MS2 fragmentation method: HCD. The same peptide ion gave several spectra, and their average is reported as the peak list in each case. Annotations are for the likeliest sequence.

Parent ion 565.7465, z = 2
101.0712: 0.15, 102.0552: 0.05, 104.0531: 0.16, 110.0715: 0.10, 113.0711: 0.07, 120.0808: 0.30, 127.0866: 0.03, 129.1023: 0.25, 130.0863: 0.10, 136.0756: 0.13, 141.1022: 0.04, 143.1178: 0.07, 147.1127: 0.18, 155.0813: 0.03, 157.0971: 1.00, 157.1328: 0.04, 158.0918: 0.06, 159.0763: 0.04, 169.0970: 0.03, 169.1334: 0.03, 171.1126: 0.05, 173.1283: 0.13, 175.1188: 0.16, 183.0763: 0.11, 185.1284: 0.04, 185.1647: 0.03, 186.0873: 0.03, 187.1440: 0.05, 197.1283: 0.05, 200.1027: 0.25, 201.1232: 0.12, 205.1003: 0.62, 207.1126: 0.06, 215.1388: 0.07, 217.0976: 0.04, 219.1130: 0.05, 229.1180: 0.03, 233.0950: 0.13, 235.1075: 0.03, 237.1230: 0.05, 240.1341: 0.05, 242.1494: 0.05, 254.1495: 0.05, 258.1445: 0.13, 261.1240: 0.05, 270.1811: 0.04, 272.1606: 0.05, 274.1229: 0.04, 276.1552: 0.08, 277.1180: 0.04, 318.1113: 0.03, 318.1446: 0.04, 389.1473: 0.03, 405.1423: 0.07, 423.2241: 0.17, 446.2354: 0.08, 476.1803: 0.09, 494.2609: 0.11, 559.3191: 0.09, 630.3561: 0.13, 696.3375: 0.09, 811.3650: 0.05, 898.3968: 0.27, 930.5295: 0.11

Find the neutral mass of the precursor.
Neutral mass = 2 × (m/z − 1.00728) = 1129.478 Da.

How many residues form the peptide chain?
Peptide length = 10 residues.

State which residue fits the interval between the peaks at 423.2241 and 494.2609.
The difference is 71.0368, which corresponds to alanine (A), residue mass 71.0371.

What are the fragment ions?
mz,ion
147.1127,y1
276.1552,y2
423.2241,y3
494.2609,y4
696.3375,y6
811.3650,y7
898.3968,y8
233.0950,b2
129.1023,y1-H2O
130.0863,y1-NH3
258.1445,y2-H2O
205.1003,a2
274.1229,internal MAA
318.1113,internal DMA
389.1473,internal DMAA
405.1423,internal SDMA
102.0552,imm(E)
104.0531,imm(M)
120.0808,imm(F)

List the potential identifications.
TMSDMAAFEK
ID confidence: confident
Alternatives: n/a